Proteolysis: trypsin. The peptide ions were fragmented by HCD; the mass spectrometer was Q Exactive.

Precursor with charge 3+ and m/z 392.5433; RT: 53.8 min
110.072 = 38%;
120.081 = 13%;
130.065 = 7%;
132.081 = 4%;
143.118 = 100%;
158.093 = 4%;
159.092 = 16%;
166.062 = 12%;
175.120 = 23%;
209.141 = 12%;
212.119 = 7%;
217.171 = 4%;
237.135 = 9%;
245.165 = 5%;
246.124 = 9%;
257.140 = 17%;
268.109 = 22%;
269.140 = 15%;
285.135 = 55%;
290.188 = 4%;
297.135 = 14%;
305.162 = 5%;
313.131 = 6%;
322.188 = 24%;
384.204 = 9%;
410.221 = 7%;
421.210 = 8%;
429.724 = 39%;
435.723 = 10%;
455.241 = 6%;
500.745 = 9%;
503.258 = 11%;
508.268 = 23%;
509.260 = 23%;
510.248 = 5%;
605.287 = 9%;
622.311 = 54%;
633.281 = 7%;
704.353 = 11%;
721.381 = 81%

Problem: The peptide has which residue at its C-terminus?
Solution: That is arginine (R).

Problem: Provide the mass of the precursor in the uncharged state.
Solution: Mass (neutral) 1174.608 Da, computed as (m/z − 1.00728) × 3.

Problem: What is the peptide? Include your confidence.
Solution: [Carbamidomethyl]-IFHVNWFR [fairly confident]

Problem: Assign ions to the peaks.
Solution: y1 175.12 | y2 322.19 | y3 508.27 | y4 622.31 | y5 721.38 | y6++ 429.72 | y7++ 503.26 | b3 455.24 | y1-NH3 158.09 | y2-NH3 305.16 | y3-NH3++ 246.12 | y4-NH3 605.29 | y5-NH3 704.35 | y6-NH3++ 421.21 | a1 143.12 | a2 290.19 | int HV-CO 209.14 | int HV 237.14 | int FH-CO 257.14 | int FH 285.14 | int FHV 384.20 | immonium H 110.07 | immonium F 120.08 | immonium W 159.09

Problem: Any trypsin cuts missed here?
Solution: No missed cleavages.

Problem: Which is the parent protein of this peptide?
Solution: Phosphoenolpyruvate carboxykinase, cytosolic [GTP] (PCK1, P35558), residues 511 to 518; it is shared, with other genes numbering 1.

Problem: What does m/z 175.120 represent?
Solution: The ion observed at m/z 175.120 is y1. It represents the last residue (R), charge 1+.

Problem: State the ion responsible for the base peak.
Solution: Assignment for m/z 143.118: a1, i.e. the first residue (I), charge 1+, minus CO.